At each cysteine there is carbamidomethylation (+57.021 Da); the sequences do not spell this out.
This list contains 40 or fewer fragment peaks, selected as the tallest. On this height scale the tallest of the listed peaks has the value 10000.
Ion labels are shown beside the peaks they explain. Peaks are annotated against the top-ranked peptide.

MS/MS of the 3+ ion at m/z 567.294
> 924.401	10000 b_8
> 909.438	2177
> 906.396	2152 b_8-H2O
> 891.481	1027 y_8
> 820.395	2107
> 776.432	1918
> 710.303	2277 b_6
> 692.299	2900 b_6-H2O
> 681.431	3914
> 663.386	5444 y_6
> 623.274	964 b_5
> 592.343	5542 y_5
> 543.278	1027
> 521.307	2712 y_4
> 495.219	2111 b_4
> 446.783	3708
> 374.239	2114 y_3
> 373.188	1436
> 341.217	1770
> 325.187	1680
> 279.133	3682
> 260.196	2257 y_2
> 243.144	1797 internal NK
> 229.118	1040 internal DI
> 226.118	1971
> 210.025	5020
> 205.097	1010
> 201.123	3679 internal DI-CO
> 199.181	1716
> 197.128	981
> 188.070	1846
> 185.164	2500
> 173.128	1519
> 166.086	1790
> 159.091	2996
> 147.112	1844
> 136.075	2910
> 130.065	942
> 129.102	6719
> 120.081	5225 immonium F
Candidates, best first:
1. EEHVQSVDIAAFNKI | 99%
PTMs: none | Formula: C75H118N20O25 | Monoisotopic mass: 1698.8577 Da | Share of listed intensity explained: 47% | Backbone bonds with an ion: 10 of 14 | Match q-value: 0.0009 | Source protein: Elongation factor 1-delta (EEF1D, P29692) | Location: 267-281 | Neutral mass: 1698.860 Da | Stretches of unproven order: E1-V4, K14-I15

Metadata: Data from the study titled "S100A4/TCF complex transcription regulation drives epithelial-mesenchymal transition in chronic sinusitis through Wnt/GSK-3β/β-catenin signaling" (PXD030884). Species sampled: Homo sapiens. Conditions of this sample: material: nasal mucosa tissue; clinical group: chronic rhinosinusitis. Proteins were subjected to digestion with trypsin. Spectra were acquired by HCD fragmentation; the instrument was Q Exactive HF.